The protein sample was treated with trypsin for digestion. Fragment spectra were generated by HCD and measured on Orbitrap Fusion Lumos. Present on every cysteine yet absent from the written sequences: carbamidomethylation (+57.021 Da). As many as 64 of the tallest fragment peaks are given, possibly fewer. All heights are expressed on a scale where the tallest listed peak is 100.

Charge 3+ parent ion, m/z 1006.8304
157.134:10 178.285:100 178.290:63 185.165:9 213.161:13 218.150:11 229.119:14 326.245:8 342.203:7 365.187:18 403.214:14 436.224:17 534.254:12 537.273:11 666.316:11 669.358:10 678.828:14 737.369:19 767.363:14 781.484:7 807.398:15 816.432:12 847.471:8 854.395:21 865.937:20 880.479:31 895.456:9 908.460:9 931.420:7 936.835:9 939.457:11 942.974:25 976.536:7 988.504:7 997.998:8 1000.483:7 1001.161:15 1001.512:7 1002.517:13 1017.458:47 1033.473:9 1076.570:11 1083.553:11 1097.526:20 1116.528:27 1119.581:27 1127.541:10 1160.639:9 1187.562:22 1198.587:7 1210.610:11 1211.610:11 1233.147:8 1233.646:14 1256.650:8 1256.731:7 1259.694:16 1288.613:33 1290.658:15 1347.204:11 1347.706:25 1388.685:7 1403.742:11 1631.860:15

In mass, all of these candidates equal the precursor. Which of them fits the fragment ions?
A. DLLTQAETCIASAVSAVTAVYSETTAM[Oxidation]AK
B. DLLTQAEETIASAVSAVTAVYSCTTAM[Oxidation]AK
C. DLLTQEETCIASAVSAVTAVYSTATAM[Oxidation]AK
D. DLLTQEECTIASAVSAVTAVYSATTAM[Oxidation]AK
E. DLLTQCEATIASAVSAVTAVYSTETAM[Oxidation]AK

Option E.

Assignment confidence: high, 99%
Explained peaks:
m/z 218.150: y(2)
m/z 365.187: y(3)
m/z 436.224: y(4)
m/z 537.273: y(5)
m/z 666.316: y(6)
m/z 767.363: y(7)
m/z 854.395: y(8)
m/z 1017.458: y(9)
m/z 1116.528: y(10)
m/z 1187.562: y(11)
m/z 1288.613: y(12)
m/z 229.119: b(2)
m/z 342.203: b(3)
m/z 931.420: b(8)
m/z 1127.541: b(10)-H2O
m/z 1198.587: b(11)-H2O
m/z 1001.161: precursor-NH3^3